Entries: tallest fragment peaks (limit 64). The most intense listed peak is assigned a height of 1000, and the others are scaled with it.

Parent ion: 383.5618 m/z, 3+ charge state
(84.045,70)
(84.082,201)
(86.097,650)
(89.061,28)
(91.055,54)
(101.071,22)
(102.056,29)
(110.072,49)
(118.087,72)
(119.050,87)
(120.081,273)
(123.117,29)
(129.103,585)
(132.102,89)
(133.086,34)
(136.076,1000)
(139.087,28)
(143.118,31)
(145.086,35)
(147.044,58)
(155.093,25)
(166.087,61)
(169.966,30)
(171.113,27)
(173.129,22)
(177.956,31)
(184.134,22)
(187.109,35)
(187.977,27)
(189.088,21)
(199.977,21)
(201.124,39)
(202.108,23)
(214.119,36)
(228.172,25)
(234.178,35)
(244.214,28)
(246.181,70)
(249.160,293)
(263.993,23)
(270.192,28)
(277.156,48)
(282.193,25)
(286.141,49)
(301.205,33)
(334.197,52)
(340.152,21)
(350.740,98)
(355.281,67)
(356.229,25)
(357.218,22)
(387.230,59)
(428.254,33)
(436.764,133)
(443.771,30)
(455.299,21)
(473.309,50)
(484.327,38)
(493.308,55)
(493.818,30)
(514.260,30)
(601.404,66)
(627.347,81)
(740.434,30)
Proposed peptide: YLGDVKNIKV (prob. 99%)
Calculated mass: 1147.6601 Da
Error: +3.0 ppm
Intensity explained: 55%
Backbone bonds with an ion: 7 of 9
From protein: Ectonucleotide pyrophosphatase/phosphodiesterase family member 1 (ENPP1, P22413)
Location: 440-449
Precursor neutral mass: 1147.664 Da
Residues whose order the peaks leave open: G3-D4, N7-I8
What each peak is: 84.082: imm K-17, 86.097: imm L/I, 118.087: y(1), 136.076: imm Y, 143.118: LG-28 internal, 171.113: LG internal, 228.172: y(2)-18, 246.181: y(2), 249.160: a(2), 277.156: b(2), 286.141: LGD internal, 301.205: y(5)^2, 350.740: y(6)^2, 356.229: KNI internal, 428.254: y(8)-17^2, 436.764: y(8)^2, 455.299: y(4)-18, 473.309: y(4), 484.327: KNIK internal, 493.308: y(9)^2, 601.404: y(5)

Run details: The origin of the sample is Homo sapiens. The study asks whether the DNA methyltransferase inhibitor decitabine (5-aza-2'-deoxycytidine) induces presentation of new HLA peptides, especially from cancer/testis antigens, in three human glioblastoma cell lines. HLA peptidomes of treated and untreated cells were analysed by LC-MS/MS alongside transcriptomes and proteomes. Sample details: material: glioblastoma cell line cells. Fragmentation mode: HCD.